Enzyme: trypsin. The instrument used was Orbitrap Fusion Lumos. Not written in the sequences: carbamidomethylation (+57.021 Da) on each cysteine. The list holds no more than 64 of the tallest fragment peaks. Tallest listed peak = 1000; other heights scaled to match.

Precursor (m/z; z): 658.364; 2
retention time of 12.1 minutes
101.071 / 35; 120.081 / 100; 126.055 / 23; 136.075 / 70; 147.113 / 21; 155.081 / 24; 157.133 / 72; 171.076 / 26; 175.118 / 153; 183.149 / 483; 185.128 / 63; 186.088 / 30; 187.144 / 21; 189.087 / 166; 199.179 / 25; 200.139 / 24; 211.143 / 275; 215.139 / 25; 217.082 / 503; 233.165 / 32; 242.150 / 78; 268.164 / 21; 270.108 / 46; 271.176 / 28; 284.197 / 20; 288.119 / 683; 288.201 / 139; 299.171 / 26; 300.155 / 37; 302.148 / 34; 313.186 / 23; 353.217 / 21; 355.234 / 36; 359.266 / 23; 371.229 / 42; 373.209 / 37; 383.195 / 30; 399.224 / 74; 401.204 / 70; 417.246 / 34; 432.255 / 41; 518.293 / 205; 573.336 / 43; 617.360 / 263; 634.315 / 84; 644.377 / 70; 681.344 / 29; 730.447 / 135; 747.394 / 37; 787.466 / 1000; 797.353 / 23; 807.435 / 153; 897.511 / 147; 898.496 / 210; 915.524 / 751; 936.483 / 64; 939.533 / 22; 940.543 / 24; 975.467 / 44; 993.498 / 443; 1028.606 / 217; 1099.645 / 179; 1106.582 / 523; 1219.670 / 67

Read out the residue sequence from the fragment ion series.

Since the precursor at m/z 658.364 has charge 2+, its neutral mass is 1314.713 Da.

y series | from C-terminus | start H2O + H+ (19.018):
y1 175.118: +156.100 = R
y2 288.201: +113.083 = L/I
y3 417.246: +129.045 = E
y4 518.293: +101.047 = T
y5 617.360: +99.067 = V
y6 730.447: +113.087 = L/I
y7 787.466: +57.019 = G
y8 915.524: +128.058 = Q
y9 1028.606: +113.082 = L/I
y10 1099.645: +71.039 = A
Interval from the last y ion to the full peptide (MH+): 216.08 = possibly D + T, or E + S

The b-ion series, read from the N-terminus, with a start of 1.007 (one proton):
b2 217.082: +216.075 = possibly D + T, or E + S
b3 288.119: +71.037 = A
b4 401.204: +113.085 = L/I

Partial sequence: {216.075}ALQGLVTELR. Read L as L or I.

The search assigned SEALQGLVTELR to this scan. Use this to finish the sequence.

216.075 Da is SE, whose residues add up to 216.075.
Total: 1314.714 Da calculated, 1314.713 Da from the precursor.

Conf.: 99%
Peak labels: 101.071 = imm. Q, 157.133 = int(AL-28), 175.118 = y1, 185.128 = int(AL), 186.088 = int(QG), 189.087 = a2, 217.082 = b2, 242.150 = int(LQ), 270.108 = b3-18, 271.176 = y2-17, 288.119 = b3, 288.201 = y2, 299.171 = int(LQG), 313.186 = int(ALQ), 371.229 = int(GLVT), 373.209 = a4, 383.195 = b4-18, 401.204 = b4, 417.246 = y3, 518.293 = y4, 617.360 = y5, 730.447 = y6, 787.466 = y7, 897.511 = y8-18, 898.496 = y8-17, 915.524 = y8, 1028.606 = y9, 1099.645 = y10